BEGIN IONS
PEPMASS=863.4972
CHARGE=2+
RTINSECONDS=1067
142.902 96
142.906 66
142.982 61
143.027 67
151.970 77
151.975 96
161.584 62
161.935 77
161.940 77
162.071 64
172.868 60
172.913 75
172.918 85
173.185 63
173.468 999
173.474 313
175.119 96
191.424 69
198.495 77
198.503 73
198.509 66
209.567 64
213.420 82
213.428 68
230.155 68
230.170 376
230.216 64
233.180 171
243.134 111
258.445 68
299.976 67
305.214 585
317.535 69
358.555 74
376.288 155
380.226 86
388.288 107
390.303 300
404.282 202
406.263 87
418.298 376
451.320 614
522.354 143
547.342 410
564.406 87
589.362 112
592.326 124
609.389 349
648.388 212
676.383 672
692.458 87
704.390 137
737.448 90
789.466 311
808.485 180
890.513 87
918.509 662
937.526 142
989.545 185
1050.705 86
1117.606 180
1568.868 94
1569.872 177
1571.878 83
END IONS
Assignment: (+304.21)-LEELEAQSAK(+304.21) - 0.99
Modified residues: an iTRAQ 8-plex tag on the N-terminus and an iTRAQ 8-plex tag on K10
Molecular formula: C61[13C]14H128N18[15N]2O25
Calculated mass: 1724.9770 Da
Bonds covered: 9 of 9
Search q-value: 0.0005
Protein match: Seventh homolog of septin 1 (SHS1, Q07657)
Fragment annotation: 243.134: internal-EL | 305.214: tag ion | 390.303: a_1 | 418.298: b_1 | 451.320: y_1 | 522.354: y_2 | 547.342: b_2 | 609.389: y_3 | 648.388: a_3 | 676.383: b_3 | 737.448: y_4 | 789.466: b_4 | 808.485: y_5 | 890.513: a_5 | 918.509: b_5 | 937.526: y_6 | 989.545: b_6 | 1117.606: b_7

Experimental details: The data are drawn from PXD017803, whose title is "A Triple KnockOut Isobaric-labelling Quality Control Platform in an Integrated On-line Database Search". The sample under study is from Saccharomyces cerevisiae. The sample was digested using trypsin. The spectra were recorded with HCD fragmentation.